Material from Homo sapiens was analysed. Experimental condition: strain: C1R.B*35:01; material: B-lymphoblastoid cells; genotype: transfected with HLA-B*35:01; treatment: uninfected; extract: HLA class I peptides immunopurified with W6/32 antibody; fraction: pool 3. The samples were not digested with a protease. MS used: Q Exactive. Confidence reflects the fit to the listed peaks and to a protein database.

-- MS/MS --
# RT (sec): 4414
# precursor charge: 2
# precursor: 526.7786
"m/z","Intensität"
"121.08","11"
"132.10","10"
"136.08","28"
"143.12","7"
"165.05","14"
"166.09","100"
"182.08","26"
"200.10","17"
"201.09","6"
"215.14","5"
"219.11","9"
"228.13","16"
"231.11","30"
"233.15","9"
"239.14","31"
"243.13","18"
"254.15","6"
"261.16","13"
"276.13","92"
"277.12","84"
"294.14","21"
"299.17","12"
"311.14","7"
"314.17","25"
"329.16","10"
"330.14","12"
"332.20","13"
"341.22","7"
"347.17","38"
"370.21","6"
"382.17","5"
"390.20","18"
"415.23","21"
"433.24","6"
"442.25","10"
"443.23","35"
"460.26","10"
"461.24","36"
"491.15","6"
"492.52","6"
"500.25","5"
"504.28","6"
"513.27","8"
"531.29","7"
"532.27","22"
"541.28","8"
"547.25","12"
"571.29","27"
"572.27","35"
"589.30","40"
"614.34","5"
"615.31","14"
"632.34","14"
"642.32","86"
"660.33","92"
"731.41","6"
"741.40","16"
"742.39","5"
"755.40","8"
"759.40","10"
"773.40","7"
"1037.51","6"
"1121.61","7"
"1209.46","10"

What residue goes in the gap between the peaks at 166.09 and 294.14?
Gap of 128.05 observed, consistent with residue mass 128.06 for glutamine (Q).

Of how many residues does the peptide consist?
9 residues.

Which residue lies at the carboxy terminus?
It is phenylalanine (F).

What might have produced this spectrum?
QAFLEAVQF, probability 0.99

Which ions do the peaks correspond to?
y1 = 166.09, b2 = 200.10, EA internal = 201.09, LE-CO internal = 215.14, AF internal = 219.11, VQ internal = 228.13, LE internal = 243.13, FL internal = 261.16, y2-H2O = 276.13, y2-NH3 = 277.12, y2 = 294.14, AVQ internal = 299.17, LEA internal = 314.17, b3-NH3 = 330.14, AFL internal = 332.20, b3 = 347.17, FLE internal = 390.20, b4-H2O = 442.25, b4-NH3 = 443.23, b4 = 460.26, AFLE internal = 461.24, b5-H2O = 571.29, b5-NH3 = 572.27, b5 = 589.30, a6 = 632.34, b6-H2O = 642.32, b6 = 660.33, a7 = 731.41, b7-H2O = 741.40, b7 = 759.40